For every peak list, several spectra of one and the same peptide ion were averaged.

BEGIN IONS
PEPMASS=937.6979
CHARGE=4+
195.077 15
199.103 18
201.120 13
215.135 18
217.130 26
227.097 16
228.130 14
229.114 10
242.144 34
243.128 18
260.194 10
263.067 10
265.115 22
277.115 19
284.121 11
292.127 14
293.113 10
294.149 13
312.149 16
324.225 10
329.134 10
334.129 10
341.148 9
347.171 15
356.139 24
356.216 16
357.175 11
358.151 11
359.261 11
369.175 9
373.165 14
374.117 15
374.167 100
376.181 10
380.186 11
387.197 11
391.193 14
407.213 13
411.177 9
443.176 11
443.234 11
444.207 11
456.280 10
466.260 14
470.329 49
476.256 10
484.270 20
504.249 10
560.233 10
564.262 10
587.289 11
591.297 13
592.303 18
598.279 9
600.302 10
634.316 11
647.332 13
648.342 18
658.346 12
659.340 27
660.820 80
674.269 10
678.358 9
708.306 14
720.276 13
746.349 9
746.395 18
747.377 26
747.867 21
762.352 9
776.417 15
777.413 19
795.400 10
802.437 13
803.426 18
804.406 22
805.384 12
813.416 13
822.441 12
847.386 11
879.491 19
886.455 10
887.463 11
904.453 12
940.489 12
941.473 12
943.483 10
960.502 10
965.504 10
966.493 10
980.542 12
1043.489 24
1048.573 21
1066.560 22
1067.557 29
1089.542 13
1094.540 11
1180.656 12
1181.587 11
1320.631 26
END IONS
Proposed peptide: ELLQYVGTVEEDM[+15.9949]VDGFPFEIPEEYSNMPLLK
Estimated probability: 90%
Formula: C170H255N35O56S2; Theoretical neutral mass: 3746.7623 Da; Bond coverage: 13 of 31; Stretches of unproven order: E1-L2, V9-I21, P22-E23, S26-M28, P29-L30, L31-K32
Peak annotations: 215.135: a2; 243.128: b2; 260.194: y2; 324.225: int PLL; 356.139: int PEE; 356.216: b3; 358.151: int VEE; 374.117: int EED; 374.167: int PFE; 391.193: int QYV; 456.280: a4; 466.260: b4-H2O; 470.329: y4; 484.270: b4; 647.332: b5; 660.820: y11(2+); 720.276: int PEEYSN; 746.395: b6; 802.437: y7; 803.426: b7; 886.455: b8-H2O; 904.453: b8; 965.504: y8; 966.493: y8 iso1; 1094.540: y9; 1320.631: y11

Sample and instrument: The sample was sourced from Zea mays. Fragmented using CID.